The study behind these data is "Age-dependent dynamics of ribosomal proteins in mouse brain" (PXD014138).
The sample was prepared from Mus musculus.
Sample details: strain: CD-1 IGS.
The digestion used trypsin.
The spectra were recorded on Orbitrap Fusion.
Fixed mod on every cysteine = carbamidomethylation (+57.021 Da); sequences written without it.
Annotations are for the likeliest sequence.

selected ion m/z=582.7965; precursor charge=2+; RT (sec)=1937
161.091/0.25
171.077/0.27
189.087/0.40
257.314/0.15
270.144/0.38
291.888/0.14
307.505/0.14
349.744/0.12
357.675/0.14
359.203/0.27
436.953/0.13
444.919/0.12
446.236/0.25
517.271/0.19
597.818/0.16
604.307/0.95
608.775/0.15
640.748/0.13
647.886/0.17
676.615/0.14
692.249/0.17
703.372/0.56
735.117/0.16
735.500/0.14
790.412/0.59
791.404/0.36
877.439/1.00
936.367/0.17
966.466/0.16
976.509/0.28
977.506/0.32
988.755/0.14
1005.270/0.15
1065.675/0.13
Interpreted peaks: 359.203 y_3 +PSR, 446.236 y_4 +S, 517.271 y_5 +A, 604.307 y_6 +S, 703.372 y_7 +V, 790.412 y_8 +S, 877.439 y_9 +S, 976.509 y_10 +V, 189.087 b_2 +TS, 171.077 b_2-H2O, 270.144 b_3-H2O, 161.091 a_2, 977.506 y_10 M+1
Peptide candidates:
* TSVSSVSASPSR, probability 99%
Modified residues: none
Chemical formula: C46H81N15O20
Monoisotopic mass: 1163.5782 Da
Precursor mass error: +0.2 ppm
Matched intensity: 63%
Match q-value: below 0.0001
Precursor neutral mass: 1163.578 Da
Order not shown by the fragments: T1-S2, P10-R12